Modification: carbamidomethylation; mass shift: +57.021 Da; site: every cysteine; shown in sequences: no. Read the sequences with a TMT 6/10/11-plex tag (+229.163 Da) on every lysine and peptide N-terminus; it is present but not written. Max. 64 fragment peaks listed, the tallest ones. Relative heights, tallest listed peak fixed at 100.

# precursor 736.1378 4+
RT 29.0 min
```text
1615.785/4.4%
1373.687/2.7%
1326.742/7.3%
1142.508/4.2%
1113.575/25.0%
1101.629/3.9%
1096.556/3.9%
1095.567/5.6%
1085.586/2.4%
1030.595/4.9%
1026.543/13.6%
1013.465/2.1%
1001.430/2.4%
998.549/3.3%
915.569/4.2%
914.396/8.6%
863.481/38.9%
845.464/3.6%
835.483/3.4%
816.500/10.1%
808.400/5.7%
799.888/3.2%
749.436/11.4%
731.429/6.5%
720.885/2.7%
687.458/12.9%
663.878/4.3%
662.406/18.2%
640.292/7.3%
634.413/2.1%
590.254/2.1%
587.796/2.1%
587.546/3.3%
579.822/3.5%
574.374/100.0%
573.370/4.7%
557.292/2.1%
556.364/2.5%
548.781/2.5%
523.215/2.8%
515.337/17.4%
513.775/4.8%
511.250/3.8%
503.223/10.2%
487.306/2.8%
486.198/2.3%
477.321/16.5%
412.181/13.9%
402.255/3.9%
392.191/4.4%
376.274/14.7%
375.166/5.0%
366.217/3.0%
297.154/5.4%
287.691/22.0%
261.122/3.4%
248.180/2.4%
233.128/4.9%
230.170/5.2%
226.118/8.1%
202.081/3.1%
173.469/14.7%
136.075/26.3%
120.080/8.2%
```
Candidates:
1. ATIFSNYSPYNQPQADVELPTK: 0.99
Modified residues: only the fixed ones
Elemental formula: C128[13C]8H207N29[15N]2O41
Monoisotopic mass: 2940.5275 Da
Error: -1.8 ppm
Intensity explained: 85%
Bond coverage: 17 of 21
Protein: UDP-galactopyranose mutase-like protein (CTHT_0002740, G0RZF1)
Stretches of unproven order: A1-T2, P9-Y10, N11-Q12, P13-Q14
Ion assignments: 574.374 y3; 863.481 b6; 136.075 imm. Y; 1113.575 b8; 287.691 y3++; 662.406 b4; 515.337 b3; 477.321 y2; 376.274 y1; 412.181 int. PQAD; 1026.543 b7; 687.458 y4; 749.436 b5; 503.223 int. PYNQ; 816.500 y5; 120.080 imm. F; 226.118 int. QP; 640.292 int. PQADVE; 1326.742 y10; 731.429 b5-H2O; 1095.567 b8-H2O; 297.154 int. PQA; 230.170 tag ion; 375.166 int. PYN; 1030.595 y7; 233.128 int. PY-CO; 1615.785 b12; 663.878 y10++; 915.569 y6; 402.255 b2; 1101.629 y8; 1096.556 b8-NH3; 511.250 int. PQADV; 845.464 b6-H2O; 261.122 int. PY; 835.483 a6; 998.549 a7; 202.081 int. SN; 1373.687 b10; 556.364 y3-H2O; 1085.586 a8; 634.413 a4

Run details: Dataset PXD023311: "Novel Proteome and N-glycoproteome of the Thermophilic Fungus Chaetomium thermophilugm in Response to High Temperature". The sample under study is from Thermochaetoides thermophila. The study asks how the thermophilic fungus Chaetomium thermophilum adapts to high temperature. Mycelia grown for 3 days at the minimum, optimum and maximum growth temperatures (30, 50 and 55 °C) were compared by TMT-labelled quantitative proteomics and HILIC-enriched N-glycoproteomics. The sample: strain: CGMCC 3.17990; material: mycelium; medium: CCM medium; time: 3 days growth; temperature: 30, 50 and 55 °C mixed in one TMT set; fraction: 8. The digesting enzyme was trypsin. Which instrument and fragmentation? Q Exactive Plus and HCD.